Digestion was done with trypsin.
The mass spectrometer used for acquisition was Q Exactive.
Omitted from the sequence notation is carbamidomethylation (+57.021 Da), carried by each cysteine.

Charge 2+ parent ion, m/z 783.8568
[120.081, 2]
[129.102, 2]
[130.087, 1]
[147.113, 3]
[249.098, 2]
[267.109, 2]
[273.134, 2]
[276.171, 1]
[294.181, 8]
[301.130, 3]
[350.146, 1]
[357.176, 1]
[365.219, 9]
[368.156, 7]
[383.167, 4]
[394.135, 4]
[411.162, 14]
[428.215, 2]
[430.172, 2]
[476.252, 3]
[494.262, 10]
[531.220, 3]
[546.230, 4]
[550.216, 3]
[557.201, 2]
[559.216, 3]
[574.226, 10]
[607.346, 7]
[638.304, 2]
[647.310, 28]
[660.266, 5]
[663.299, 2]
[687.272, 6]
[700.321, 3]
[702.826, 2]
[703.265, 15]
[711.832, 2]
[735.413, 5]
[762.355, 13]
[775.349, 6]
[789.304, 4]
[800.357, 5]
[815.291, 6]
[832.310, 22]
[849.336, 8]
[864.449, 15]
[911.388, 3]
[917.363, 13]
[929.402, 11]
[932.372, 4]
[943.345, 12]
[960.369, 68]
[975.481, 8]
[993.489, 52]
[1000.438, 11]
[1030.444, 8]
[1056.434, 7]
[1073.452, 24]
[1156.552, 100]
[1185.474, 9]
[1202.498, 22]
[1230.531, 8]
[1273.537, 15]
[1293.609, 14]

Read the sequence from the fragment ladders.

Precursor neutral mass is 1565.699 Da (m/z 783.8568, charge state 2+).

y-ion ladder, read starting at the C-terminus, from H2O plus a proton (19.018):
y1 147.113: +128.095 = K
y2 294.181: +147.068 = F
y3 365.219: +71.038 = A
y4 494.262: +129.043 = E
y5 607.346: +113.084 = L/I
y7 864.449: +257.103 = possibly A + W, or C(+57.02) + P, or E + Q
y8 993.489: +129.040 = E
y9 1156.552: +163.063 = Y
y10 1293.609: +137.057 = H
Last y ion to whole peptide (MH+): 273.10 = possibly C(+57.02) + L/I, or S + W

Start at 1.007 (a proton) and follow the b series from the N-terminus:
b 411.162: +410.155 = a gap that this step does not resolve
b 574.226: +163.064 = Y
b 703.265: +129.039 = E
b 832.310: +129.045 = E
b 960.369: +128.059 = Q
b 1073.452: +113.083 = L/I
b 1202.498: +129.046 = E
b 1273.537: +71.039 = A
From the last b ion to the whole peptide (MH+ - H2O): 275.16 = possibly F + K

Sequence with mass gaps: (273.10 Da)HYEEQLEAFK. I and L are not distinguished.

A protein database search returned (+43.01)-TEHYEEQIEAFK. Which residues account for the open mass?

Gap 273.10 -> (+43.01)-TE (273.096)
Calculated mass 1565.700 Da; observed 1565.699 Da.

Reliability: highly likely, 85%
Fragment matches:
- imm F, 120.081
- y1-H2O, 129.102
- y1-NH3, 130.087
- y1, 147.113
- internal EH-H2O, 249.098
- internal EH, 267.109
- internal HY-CO, 273.134
- y2-H2O, 276.171
- y2, 294.181
- internal HY, 301.130
- y3, 365.219
- a3, 383.167
- b3, 411.162
- internal EHY, 430.172
- y4-H2O, 476.252
- y4, 494.262
- a4, 546.230
- internal YEEQ, 550.216
- internal EHYE, 559.216
- b4, 574.226
- y5, 607.346
- y10-H2O^2, 638.304
- y10^2, 647.310
- y11-H2O^2, 702.826
- b5, 703.265
- y11^2, 711.832
- parent-NH3^2, 775.349
- b6, 832.310
- y7, 864.449
- a7, 932.372
- b7-NH3, 943.345
- b7, 960.369
- y8-H2O, 975.481
- y8, 993.489
- b8-NH3, 1056.434
- b8, 1073.452
- y9, 1156.552
- b9-NH3, 1185.474
- b9, 1202.498
- b10, 1273.537
- y10, 1293.609